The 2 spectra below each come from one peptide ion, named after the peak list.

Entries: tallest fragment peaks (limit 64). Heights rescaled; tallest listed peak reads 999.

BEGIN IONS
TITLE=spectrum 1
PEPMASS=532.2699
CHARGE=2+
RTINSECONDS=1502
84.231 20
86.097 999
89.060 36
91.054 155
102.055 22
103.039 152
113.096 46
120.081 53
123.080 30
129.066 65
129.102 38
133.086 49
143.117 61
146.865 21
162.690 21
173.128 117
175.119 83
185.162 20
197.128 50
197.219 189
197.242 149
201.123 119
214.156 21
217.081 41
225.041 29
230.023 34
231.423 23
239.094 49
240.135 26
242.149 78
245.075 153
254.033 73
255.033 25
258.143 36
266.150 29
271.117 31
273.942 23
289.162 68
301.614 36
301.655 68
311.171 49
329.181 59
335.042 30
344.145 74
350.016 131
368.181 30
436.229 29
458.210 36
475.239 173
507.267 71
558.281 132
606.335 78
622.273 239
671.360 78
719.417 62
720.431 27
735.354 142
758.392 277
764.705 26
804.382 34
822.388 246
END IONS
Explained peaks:
| m/z | ion |
|---|---|
| 86.097 | imm(L/I) |
| 129.066 | b2 |
| 173.128 | int. LS-28 |
| 175.119 | y1 |
| 201.123 | int. LS |
| 214.156 | a3 |
| 240.135 | int. GLS-18 |
| 242.149 | b3 |
| 258.143 | int. GLS |
| 289.162 | y2 |
| 311.171 | b4-18 |
| 329.181 | b4 |
| 368.181 | y5^2+ |
| 458.210 | y3-17 |
| 475.239 | y3 |
| 622.273 | y4 |
| 671.360 | y5-64 |
| 735.354 | y5 |
| 758.392 | y6-64 |
| 804.382 | y6-18 |
| 822.388 | y6 |
Interpretation: AGLSLM[Oxidation]WNR (prob. 99%)
Protein's organism: Mus musculus | Measured neutral mass: 1062.525 Da

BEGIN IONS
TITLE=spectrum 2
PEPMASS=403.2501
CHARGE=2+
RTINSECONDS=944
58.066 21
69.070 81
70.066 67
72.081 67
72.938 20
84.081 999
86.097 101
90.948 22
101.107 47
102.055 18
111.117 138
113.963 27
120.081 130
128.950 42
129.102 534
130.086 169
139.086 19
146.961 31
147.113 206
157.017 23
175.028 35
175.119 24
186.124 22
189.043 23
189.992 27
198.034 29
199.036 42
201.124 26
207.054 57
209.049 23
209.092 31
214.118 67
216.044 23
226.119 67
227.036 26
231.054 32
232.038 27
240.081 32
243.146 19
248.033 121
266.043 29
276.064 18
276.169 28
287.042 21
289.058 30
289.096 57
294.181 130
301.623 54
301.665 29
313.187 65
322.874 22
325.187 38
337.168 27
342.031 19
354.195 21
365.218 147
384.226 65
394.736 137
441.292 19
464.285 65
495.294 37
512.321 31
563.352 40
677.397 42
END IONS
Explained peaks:
| m/z | ion |
|---|---|
| 72.081 | imm(V) |
| 84.081 | imm(K-17) |
| 101.107 | a1 |
| 120.081 | imm(F) |
| 129.102 | y1-18 |
| 130.086 | y1-17 |
| 147.113 | y1 |
| 226.119 | b2-17 |
| 243.146 | b2 |
| 276.169 | y2-18 |
| 294.181 | y2 |
| 313.187 | int. NVV |
| 325.187 | b3-17 |
| 365.218 | y3 |
| 384.226 | int. NVVA |
| 394.736 | prec-17^2+ |
| 464.285 | y4 |
| 495.294 | b5-17 |
| 512.321 | b5 |
| 563.352 | y5 |
| 677.397 | y6 |
Interpretation: KNVVAFK (prob. 99%)
Protein's organism: Mus musculus | Measured neutral mass: 804.486 Da

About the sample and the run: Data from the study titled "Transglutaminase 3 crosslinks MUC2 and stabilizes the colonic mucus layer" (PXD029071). The sample analysed here came from Mus musculus. The study asks whether transglutaminase 3 (TGM3) cross-links the MUC2 mucin and stabilizes the colonic mucus layer. Colonic mucus from wild-type and Tgm3 knockout mice was separated by composite agarose-PAGE, and MUC2 bands were excised and analysed by LC-MS/MS to characterise the mucin. Experimental condition: strain: C57BL/6N; material: colonic mucus, MUC2 gel band; genotype: wild type. Proteins were digested with trypsin. Instrument: Q Exactive HF, HCD.